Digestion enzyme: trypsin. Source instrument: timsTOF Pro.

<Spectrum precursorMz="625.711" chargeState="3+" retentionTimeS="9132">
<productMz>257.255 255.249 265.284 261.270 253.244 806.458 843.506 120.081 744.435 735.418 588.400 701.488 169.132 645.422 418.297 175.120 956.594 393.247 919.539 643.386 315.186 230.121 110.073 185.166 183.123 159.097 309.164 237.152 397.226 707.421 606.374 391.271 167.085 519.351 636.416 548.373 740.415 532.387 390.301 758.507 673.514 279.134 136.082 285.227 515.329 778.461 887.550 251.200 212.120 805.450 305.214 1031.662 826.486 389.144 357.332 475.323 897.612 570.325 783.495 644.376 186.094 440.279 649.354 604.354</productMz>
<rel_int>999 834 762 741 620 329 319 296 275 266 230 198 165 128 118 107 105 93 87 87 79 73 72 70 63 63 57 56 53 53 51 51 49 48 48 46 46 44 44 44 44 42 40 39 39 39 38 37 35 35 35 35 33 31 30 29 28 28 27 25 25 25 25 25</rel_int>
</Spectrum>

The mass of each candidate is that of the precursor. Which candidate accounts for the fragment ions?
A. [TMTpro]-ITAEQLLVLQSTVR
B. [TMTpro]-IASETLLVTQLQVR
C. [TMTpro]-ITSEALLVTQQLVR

The peptide is [TMTpro]-ITSEALLVTQQLVR (C).

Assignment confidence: 99%
Peak assignments: 175.12 (y1), 305.21 (intact tag), 390.30 (a1), 418.30 (b1), 515.33 (y4), 519.35 (b2), 606.37 (b3), 643.39 (y5), 707.42 (a4), 735.42 (b4), 744.44 (y6), 778.46 (a5), 806.46 (b5), 826.49 (y7-NH3), 843.51 (y7), 919.54 (b6), 956.59 (y8)